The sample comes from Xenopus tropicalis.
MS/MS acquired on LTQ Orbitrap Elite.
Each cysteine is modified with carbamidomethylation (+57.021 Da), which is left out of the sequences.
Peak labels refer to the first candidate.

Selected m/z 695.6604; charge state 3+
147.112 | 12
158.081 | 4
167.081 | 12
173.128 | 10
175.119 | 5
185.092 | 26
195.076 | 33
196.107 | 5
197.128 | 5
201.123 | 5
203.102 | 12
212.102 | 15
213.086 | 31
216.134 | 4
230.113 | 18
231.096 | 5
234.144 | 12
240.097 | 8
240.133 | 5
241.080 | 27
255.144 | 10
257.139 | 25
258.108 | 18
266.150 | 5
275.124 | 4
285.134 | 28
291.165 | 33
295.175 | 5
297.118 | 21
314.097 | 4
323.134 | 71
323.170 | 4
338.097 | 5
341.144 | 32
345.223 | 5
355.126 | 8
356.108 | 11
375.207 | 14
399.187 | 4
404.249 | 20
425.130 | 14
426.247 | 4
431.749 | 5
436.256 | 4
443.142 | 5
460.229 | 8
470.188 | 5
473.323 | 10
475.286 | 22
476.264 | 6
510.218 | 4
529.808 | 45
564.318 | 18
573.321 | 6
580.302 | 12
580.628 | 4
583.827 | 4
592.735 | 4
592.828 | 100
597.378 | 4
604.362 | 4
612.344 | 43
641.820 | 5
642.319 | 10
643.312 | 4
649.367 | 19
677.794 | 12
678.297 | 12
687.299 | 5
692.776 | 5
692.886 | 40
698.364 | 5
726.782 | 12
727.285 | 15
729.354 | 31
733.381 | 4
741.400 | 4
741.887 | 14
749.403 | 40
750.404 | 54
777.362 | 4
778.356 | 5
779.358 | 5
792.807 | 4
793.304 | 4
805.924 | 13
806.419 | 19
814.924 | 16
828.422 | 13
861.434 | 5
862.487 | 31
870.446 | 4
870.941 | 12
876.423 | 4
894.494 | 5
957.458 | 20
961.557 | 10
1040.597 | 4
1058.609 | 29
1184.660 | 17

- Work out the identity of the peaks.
  147.112	y1
234.144	y2
291.165	y3
404.249	y4
475.286	y5
612.344	y6
749.403	y7
375.207	y7 2+
862.487	y8
431.749	y8 2+
961.557	y9
1058.609	y10
529.808	y10 2+
641.820	y12 2+
698.364	y13 2+
231.096	b2
216.134	y2-H2O
1040.597	y10-H2O
564.318	y11-H3PO4 2+
1184.660	y12-H3PO4
592.828	y12-H3PO4 2+
649.367	y13-H3PO4 2+
692.886	y14-H3PO4 2+
750.404	y15-H3PO4 2+
814.924	y16-H3PO4 2+
213.086	b2-H2O
341.144	b3-H2O
470.188	b4-H2O
203.102	a2
173.128	internal-SL-CO
197.128	internal-PV
201.123	internal-SL
212.102	internal-TQ-H2O
230.113	internal-TQ
240.097	internal-QE-H2O
258.108	internal-QE
275.124	internal-HH

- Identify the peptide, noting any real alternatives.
  ETQEDSLGS(+79.97)PVLHHALGSK, 99%

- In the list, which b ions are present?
  b2.

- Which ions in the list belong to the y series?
  y1, y2, y3, y4, y5, y6, y7, y8, y9, y10, y12 and y13.

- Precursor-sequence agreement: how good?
  The calculated m/z is 695.6598, so the error is +0.9 ppm.